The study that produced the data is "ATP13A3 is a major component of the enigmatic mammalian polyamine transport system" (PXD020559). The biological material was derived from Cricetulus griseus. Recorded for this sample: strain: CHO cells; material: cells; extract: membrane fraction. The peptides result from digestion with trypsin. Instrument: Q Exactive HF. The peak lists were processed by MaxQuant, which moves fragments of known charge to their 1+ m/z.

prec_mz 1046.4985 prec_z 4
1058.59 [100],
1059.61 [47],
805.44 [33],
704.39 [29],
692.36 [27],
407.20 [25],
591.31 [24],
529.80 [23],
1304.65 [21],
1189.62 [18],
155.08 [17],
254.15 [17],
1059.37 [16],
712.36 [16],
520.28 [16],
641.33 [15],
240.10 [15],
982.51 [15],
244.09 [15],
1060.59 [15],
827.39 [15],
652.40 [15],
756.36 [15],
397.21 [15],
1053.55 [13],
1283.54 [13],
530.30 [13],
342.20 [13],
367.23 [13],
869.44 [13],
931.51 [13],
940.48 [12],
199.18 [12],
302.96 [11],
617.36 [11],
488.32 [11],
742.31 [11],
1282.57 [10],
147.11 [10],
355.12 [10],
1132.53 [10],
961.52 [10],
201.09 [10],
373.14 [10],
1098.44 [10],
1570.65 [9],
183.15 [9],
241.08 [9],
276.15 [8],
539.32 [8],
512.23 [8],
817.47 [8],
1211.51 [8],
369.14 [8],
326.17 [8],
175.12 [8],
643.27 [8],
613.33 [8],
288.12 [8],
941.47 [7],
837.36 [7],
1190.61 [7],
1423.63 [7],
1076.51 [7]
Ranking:
  LIDPLGEMLAPSWEEHATC[Carbamidomethyl]LASAEEQDMPGVLTAIMEK (prob. 90%)
Modifications: carbamidomethylation on C19; Elemental formula: C181H288N44O61S4; Calculated monoisotopic mass: 4181.9669 Da; Explained intensity: 63%; Backbone bonds with an ion: 16 of 37; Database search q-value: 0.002
Labelled peaks: 147.11 y1, 276.15 y2, 407.20 y3, 520.28 y4, 591.31 y5, 692.36 y6, 805.44 y7, 961.52 y9, 1058.59 y10, 529.80 y10++, 1189.62 y11, 1304.65 y12, 342.20 b3, 869.44 b8, 982.51 b9, 1053.55 b10, 1132.53 b20++, 199.18 a2, 155.08 PG internal, 201.09 AE internal, 244.09 QD internal, 254.15 PGV internal, 288.12 SAE internal, 326.17 IDP internal, 355.12 EQD-H2O internal, 367.23 PGVL internal, 373.14 EQD internal, 397.21 PLGE internal, 539.32 PGVLTA internal, 641.33 PLGEML internal, 530.30 y10++ M+1, 1059.61 y10 M+1, 1190.61 y11 M+1